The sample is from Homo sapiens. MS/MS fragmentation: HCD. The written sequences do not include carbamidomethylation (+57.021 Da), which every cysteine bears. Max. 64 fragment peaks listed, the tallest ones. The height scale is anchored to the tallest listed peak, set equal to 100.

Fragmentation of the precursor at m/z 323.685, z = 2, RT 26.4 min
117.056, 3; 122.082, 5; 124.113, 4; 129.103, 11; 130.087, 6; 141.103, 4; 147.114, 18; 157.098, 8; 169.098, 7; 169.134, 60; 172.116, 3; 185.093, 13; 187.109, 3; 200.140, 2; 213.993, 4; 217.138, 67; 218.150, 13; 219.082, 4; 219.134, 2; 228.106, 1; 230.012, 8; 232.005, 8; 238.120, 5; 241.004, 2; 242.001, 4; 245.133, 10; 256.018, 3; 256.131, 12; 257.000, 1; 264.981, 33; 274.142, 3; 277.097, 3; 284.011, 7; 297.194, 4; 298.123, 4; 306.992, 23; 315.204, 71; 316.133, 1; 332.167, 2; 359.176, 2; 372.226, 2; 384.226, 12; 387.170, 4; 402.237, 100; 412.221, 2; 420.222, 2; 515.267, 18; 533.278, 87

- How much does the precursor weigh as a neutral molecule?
  From (m/z − 1.00728) × 2 we get 645.355 Da.

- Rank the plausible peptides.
  IMSPAK
Probability correct: 0.99

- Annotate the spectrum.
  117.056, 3 [unknown]; 122.082, 5 [unknown]; 124.113, 4 [unknown]; 129.103, 11 [y1-H2O]; 130.087, 6 [y1-NH3]; 141.103, 4 [internal PA-CO]; 147.114, 18 [y1]; 157.098, 8 [internal SP-CO]; 169.098, 7 [internal PA]; 169.134, 60 [unknown]; 172.116, 3 [unknown]; 185.093, 13 [internal SP]; 187.109, 3 [unknown]; 200.140, 2 [y2-H2O]; 213.993, 4 [unknown]; 217.138, 67 [a2]; 218.150, 13 [y2]; 219.082, 4 [internal MS]; 219.134, 2 [unknown]; 228.106, 1 [unknown]; 230.012, 8 [unknown]; 232.005, 8 [unknown]; 238.120, 5 [internal SPA-H2O]; 241.004, 2 [unknown]; 242.001, 4 [unknown]; 245.133, 10 [b2]; 256.018, 3 [unknown]; 256.131, 12 [internal SPA]; 257.000, 1 [unknown]; 264.981, 33 [unknown]; 274.142, 3 [unknown]; 277.097, 3 [unknown]; 284.011, 7 [unknown]; 297.194, 4 [y3-H2O]; 298.123, 4 [internal MSP-H2O]; 306.992, 23 [unknown]; 315.204, 71 [y3]; 316.133, 1 [internal MSP]; 332.167, 2 [b3]; 359.176, 2 [unknown]; 372.226, 2 [unknown]; 384.226, 12 [y4-H2O]; 387.170, 4 [internal MSPA]; 402.237, 100 [y4]; 412.221, 2 [unknown]; 420.222, 2 [unknown]; 515.267, 18 [y5-H2O]; 533.278, 87 [y5]

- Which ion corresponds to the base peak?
  m/z 402.237, ion y4, the last 4 residues (SPAK), charge 1+.

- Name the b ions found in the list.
  b2 and b3.

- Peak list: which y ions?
  y1, y2, y3, y4 and y5.